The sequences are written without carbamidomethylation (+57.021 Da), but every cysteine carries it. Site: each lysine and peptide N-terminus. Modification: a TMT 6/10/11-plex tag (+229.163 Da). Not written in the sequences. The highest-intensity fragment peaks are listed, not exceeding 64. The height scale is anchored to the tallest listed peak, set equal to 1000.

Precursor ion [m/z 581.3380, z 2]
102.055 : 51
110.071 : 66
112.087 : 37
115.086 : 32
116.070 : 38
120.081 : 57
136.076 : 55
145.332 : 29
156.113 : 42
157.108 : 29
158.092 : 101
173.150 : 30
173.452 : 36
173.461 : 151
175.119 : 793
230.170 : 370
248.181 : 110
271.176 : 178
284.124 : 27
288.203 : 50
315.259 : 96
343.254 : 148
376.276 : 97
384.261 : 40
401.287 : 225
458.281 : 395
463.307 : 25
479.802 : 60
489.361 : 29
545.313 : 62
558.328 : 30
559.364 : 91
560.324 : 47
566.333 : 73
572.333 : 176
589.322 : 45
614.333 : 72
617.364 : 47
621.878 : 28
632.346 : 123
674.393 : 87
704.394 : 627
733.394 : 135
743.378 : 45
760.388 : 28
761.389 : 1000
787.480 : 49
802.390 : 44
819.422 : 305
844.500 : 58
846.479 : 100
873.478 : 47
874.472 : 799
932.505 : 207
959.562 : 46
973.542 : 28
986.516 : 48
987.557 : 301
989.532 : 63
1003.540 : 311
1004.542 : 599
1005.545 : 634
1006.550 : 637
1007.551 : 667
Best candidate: LDSSELLR
ID confidence: 99%
Modified residues: only the fixed ones; Formula: C47[13C]4H89N12[15N]O17; Mass error: +0.9 ppm; Source protein: Arrestin domain-containing protein 5 (ARRDC5, A6NEK1); Protein's organism: Homo sapiens; Measured neutral mass: 1160.661 Da; Stretches of unproven order: none
Peak labels: 102.055: imm E; 112.087: imm R-NH3; 157.108: y1-H2O; 158.092: y1-NH3; 175.119: y1; 230.170: intact tag; 271.176: y2-NH3; 288.203: y2; 315.259: a1; 343.254: b1; 384.261: y3-NH3; 401.287: y3; 458.281: b2; 545.313: b3; 572.333: parent-H2O^2; 614.333: b4-H2O; 617.364: y5; 632.346: b4; 704.394: y6; 733.394: a5; 743.378: b5-H2O; 761.389: b5; 802.390: y7-NH3; 819.422: y7; 846.479: a6; 874.472: b6; 959.562: a7; 987.557: b7

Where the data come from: Sample from Homo sapiens. Conditions of this sample: material: sperm from semen; clinical group: normal. Protease: trypsin. The measurements used Orbitrap Fusion as the mass spectrometer and HCD for fragmentation.